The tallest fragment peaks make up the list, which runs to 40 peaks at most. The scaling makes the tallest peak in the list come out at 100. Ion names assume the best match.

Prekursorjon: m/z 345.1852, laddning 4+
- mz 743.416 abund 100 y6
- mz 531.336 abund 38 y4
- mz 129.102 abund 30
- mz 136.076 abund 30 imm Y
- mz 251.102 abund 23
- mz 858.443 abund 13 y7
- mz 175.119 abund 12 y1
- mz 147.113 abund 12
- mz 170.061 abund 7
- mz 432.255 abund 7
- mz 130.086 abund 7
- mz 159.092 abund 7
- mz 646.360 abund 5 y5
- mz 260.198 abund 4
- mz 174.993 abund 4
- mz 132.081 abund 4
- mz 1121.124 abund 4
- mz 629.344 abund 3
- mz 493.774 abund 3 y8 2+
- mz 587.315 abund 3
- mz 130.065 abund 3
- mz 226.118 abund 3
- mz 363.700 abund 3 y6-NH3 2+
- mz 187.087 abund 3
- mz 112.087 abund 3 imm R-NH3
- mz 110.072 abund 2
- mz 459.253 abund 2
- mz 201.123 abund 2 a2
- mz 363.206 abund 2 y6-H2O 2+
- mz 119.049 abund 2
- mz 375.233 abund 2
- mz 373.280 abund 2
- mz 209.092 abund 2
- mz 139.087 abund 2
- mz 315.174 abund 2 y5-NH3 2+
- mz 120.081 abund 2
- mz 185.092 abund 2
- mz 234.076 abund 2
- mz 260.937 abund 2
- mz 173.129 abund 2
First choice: IDYKDPDSLRR
Posterior probability: 99%
Mods: none
Monoisotopic mass: 1376.7048 Da
Precursor error: +5.0 ppm
Backbone bonds with an ion: 6 of 10
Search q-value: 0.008

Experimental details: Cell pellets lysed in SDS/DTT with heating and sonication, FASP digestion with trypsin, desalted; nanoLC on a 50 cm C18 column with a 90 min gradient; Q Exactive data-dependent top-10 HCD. The sample: organism: Treponema pedis; material: cell pellet. The proteins were cleaved with trypsin. Acquired on Q Exactive.